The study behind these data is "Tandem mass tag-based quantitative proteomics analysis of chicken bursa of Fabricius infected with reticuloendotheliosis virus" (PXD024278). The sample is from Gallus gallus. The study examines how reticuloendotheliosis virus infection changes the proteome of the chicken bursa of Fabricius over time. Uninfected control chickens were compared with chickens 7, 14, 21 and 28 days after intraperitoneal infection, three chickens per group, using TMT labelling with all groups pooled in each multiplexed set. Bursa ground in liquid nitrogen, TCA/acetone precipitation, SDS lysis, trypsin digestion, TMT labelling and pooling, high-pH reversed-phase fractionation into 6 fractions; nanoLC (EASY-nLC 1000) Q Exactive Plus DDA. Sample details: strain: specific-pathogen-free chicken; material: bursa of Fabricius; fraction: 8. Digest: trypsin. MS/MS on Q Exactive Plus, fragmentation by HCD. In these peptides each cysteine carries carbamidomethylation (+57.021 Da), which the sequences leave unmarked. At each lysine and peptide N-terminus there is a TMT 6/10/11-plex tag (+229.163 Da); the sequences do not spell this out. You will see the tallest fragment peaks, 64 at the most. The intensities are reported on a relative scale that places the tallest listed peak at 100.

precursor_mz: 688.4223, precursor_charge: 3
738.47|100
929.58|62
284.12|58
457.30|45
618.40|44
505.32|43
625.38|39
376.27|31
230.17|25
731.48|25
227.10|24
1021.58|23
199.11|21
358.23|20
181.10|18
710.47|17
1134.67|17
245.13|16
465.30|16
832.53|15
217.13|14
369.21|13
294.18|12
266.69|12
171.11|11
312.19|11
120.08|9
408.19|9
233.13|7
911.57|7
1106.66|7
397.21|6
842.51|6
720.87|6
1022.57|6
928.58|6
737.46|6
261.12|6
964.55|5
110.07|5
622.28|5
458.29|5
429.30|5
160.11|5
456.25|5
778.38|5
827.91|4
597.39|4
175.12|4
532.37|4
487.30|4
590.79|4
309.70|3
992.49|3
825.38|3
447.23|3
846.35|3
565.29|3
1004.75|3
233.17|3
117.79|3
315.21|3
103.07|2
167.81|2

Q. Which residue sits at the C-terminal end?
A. Lysine [K].

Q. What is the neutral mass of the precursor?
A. Taking the proton mass 1.00728 off the m/z and then multiplying by 3 gives 2062.245 Da.

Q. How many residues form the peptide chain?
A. 15 amino acid residues.

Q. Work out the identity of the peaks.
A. 171.11 internal-GL | 181.10 internal-PT-H2O | 199.11 internal-PT | 227.10 internal-PE | 230.17 cleaved tag | 284.12 internal-PEG | 294.18 internal-LPT-H2O | 309.70 y3++ | 312.19 internal-LPT | 358.23 b1 | 369.21 internal-GLPT | 376.27 y1 | 397.21 internal-LPEG | 429.30 a2 | 457.30 b2 | 465.30 y6++ | 487.30 y2-H2O | 505.32 y2 | 565.29 internal-PALPEG | 597.39 a4 | 618.40 y3 | 625.38 b4 | 710.47 a5 | 731.48 y4 | 738.47 b5 | 832.53 y5 | 911.57 y6-H2O | 929.58 y6 | 1021.58 b8 | 1134.67 b9

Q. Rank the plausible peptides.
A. QVPALPEGLPTLLEK
Certainty: very high

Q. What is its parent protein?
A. Ubinuclein 2 (UBN2, A0A8V0YAW5), residues 429 to 443.

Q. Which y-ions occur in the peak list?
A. y1, y2, y3, y4, y5 and y6.